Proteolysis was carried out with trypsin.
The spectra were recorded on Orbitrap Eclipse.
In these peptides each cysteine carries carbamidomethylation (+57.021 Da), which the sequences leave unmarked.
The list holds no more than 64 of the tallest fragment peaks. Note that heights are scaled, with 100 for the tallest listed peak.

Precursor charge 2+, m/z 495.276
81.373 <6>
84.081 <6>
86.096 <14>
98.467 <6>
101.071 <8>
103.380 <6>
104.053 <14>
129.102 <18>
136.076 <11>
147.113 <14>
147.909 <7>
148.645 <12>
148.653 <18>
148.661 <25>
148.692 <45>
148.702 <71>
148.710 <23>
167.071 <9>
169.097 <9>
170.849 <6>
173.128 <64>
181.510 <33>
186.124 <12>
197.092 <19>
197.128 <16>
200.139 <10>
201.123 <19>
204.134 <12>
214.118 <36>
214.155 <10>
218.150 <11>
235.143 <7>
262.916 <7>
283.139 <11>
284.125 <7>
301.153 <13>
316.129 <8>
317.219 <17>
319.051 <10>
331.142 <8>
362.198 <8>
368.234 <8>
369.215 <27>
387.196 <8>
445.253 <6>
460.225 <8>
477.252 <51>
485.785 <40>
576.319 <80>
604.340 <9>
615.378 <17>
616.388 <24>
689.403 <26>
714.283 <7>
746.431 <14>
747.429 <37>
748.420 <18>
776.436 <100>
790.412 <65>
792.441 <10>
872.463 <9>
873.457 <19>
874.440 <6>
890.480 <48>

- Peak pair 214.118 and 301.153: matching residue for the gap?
  Observed 87.035, residue mass 87.032, matched to serine (S).

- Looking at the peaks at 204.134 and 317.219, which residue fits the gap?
  They sit 113.085 apart, and that matches leucine or isoleucine (L/I) (residue mass 113.084).

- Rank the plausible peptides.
  VNSLVCLGK
Confidence: very strong

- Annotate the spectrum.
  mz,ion
84.081,Imm-K-NH3
86.096,Imm-L/I
129.102,y(1)-H2O
147.113,y(1)
186.124,a(2)
197.092,b(2)-NH3
204.134,y(2)
214.118,b(2)
283.139,b(3)-H2O
284.125,b(3)-NH3
301.153,b(3)
317.219,y(3)
331.142,internal CLG
460.225,y(4)-NH3
477.252,y(4)
576.319,y(5)
689.403,y(6)
776.436,y(7)
872.463,y(8)-H2O
873.457,y(8)-NH3
890.480,y(8)